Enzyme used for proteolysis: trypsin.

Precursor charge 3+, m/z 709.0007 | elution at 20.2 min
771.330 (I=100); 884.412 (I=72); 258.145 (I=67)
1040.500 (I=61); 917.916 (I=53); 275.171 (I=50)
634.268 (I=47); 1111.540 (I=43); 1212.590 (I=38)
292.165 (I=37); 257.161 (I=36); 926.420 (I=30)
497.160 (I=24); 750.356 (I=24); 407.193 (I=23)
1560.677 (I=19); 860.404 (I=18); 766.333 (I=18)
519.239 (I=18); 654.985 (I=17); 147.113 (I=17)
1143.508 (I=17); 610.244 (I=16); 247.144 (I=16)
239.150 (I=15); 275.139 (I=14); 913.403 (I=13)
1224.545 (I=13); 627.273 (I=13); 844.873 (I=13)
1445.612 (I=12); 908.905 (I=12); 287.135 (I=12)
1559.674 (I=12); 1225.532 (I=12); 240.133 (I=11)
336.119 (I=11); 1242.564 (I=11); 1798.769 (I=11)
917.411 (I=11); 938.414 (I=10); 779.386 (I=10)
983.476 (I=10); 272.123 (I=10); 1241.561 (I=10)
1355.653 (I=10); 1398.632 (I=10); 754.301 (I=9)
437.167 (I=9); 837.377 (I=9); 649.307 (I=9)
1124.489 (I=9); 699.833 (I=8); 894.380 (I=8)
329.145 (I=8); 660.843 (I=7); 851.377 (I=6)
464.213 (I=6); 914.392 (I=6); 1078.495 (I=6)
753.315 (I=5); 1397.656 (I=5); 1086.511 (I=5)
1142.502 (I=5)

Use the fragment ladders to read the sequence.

Precursor at m/z 709.0007 and 3+, hence neutral mass 2123.980 Da.

Take water plus a proton (19.018) as the start and read the y series from the C-terminus:
y1 147.113: +128.095 = K
y2 275.171: +128.058 = Q
y4 519.239: +244.068 = possibly D + E
y5 634.268: +115.029 = D
y6 771.330: +137.062 = H
y7 884.412: +113.082 = L/I
y8 983.476: +99.064 = V
y9 1040.500: +57.024 = G
y10 1111.540: +71.040 = A
y11 1212.590: +101.050 = T
y13 1397.656: +185.066 = possibly A + N, or G + Q
How far from the last y ion to MH+? 727.33 = an unread stretch

Beginning at a proton (1.007), read the b ions from the N-terminus:
b2 292.165: +291.158 = possibly K + Y
b3 407.193: +115.028 = D
b4 464.213: +57.020 = G
b5 627.273: +163.060 = Y
b 913.403: +286.130 = an unread stretch
b 1142.502: +229.099 = possibly Q + T
b 1241.561: +99.059 = V

Between the cleavages of b 627.273 and y 1397.656, by the precursor mass: 101.07 = T

From these steps alone: {291.158}DGYT{185.066}TAGVLHD{244.068}QK. L is written for L/I.

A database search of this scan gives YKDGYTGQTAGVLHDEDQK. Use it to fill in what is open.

- YK: calculated 291.158, observed 291.158
- GQ: calculated 185.080, observed 185.066
- ED: calculated 244.070, observed 244.068
Whole peptide: calculated 2123.976 Da, measured 2123.980.

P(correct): 99%
Interpreted peaks:
- y1+, 147.113
- y2-H2O+, 257.161
- y2-NH3+, 258.145
- b2-NH3+, 275.139
- y2+, 275.171
- internal TGQ, 287.135
- b2+, 292.165
- internal DGY, 336.119
- b3+, 407.193
- internal DGYT, 437.167
- b4+, 464.213
- internal HDED, 497.160
- y4+, 519.239
- b5-NH3+, 610.244
- b5+, 627.273
- y5+, 634.268
- y6-H2O+, 753.315
- y6-NH3+, 754.301
- y6+, 771.330
- y16-NH3++, 851.377
- y7+, 884.412
- y17-NH3++, 908.905
- b8+, 913.403
- y17++, 917.411
- y8+, 983.476
- y9+, 1040.500
- y10+, 1111.540
- b11-H2O+, 1124.489
- b11+, 1142.502
- y11+, 1212.590
- b12-NH3+, 1224.545
- b12+, 1241.561
- b12+ iso1, 1242.564
- y13+, 1397.656